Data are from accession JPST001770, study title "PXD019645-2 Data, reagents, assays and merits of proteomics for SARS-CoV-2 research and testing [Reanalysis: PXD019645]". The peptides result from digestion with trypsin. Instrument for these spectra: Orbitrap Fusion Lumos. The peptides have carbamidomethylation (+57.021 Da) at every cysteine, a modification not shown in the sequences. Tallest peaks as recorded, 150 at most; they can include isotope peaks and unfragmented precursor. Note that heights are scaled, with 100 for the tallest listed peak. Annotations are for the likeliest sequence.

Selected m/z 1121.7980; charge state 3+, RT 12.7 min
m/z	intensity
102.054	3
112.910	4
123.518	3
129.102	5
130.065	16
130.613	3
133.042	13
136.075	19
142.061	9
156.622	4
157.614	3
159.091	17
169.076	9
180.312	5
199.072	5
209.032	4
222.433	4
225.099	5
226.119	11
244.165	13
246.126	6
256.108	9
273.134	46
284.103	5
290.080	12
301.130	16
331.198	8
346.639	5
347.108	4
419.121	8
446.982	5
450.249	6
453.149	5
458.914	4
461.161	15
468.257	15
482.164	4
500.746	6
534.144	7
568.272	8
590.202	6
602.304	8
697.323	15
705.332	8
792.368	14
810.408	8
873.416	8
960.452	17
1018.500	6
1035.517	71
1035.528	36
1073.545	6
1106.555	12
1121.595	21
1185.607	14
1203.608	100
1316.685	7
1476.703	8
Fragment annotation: 244.165 = y2, 331.198 = y3, 468.257 = y4, 697.323 = y6, 810.408 = y7, 1035.517 = y9, 1106.555 = y10, 1203.608 = y11, 602.304 = y11++, 1316.685 = y12, 1476.703 = y13, 301.130 = b2, 461.161 = b3, 590.202 = b4, 129.102 = y1-H2O, 450.249 = y4-H2O, 226.119 = y4-NH3++, 1018.500 = y9-NH3, 1185.607 = y11-H2O, 284.103 = b2-NH3, 273.134 = a2, 225.099 = int. HS, 290.080 = int. CE, 419.121 = int. CEE, 568.272 = int. PQIND, 705.332 = int. PQINDH, 102.054 = imm. E, 133.042 = imm. C(cam), 136.075 = imm. Y, 159.091 = imm. W
Top hit: NWCEEDMENGGCEYLCLPAPQINDHSPK
Probability correct: 0.90
PTMs: only the fixed ones
Elemental formula: C140H207N39O50S4
Precursor error: -0.4 ppm
Order not fixed by the main ion series: N1-W2, E5-L15, P20-Q21, N23-D24, P27-K28